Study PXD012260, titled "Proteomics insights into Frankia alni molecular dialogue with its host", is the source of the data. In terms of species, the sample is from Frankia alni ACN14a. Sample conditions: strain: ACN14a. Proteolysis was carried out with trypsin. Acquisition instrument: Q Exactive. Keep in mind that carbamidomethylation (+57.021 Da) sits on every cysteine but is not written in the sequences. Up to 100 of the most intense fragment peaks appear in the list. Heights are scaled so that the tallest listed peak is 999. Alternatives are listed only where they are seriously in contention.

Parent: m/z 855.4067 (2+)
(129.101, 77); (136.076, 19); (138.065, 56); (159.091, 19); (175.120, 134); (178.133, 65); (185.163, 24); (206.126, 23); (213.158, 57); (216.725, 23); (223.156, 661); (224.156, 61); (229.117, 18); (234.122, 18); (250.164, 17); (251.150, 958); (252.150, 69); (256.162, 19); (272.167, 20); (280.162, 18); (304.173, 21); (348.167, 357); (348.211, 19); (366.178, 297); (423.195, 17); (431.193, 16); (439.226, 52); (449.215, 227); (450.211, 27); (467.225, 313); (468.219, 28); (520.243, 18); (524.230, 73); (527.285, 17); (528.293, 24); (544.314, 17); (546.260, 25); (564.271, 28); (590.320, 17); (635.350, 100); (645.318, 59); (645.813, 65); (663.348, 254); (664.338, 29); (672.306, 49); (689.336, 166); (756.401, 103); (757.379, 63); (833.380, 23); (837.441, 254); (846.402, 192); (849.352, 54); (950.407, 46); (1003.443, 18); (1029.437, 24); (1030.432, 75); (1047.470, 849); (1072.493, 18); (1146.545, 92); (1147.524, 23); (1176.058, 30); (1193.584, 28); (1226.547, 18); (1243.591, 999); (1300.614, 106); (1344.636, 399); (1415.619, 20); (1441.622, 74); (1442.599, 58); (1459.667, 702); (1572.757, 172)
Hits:
* HLDTPVPTCPGWSSR 99%
Chemical formula: C74H112N22O23S
Mass error: -0.2 ppm
Share of listed intensity explained: 79%
Backbone bonds with an ion: 9 of 14
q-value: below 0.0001
From protein: Mycothiol-dependent maleylpyruvate isomerase metal-binding domain-containing protein (FRAAL6196, Q0RCK5)
Neutral mass: 1708.799 Da
Annotation: y(1) at 175.120; y(6) at 689.336; y(8) at 950.407; y(9) at 1047.470; y(9)^2 at 524.230; y(10) at 1146.545; y(11) at 1243.591; y(12) at 1344.636; y(13) at 1459.667; y(14) at 1572.757; b(2) at 251.150; b(3) at 366.178; b(4) at 467.225; b(5) at 564.271; b(6) at 663.348; y(6)-NH3 at 672.306; y(9)-NH3 at 1030.432; y(11)-NH3 at 1226.547; b(3)-H2O at 348.167; b(4)-H2O at 449.215; b(5)-H2O at 546.260; a(2) at 223.156; a(6) at 635.350; precursor-H2O^2 at 846.402; int. LD at 229.117; imm(W) at 159.091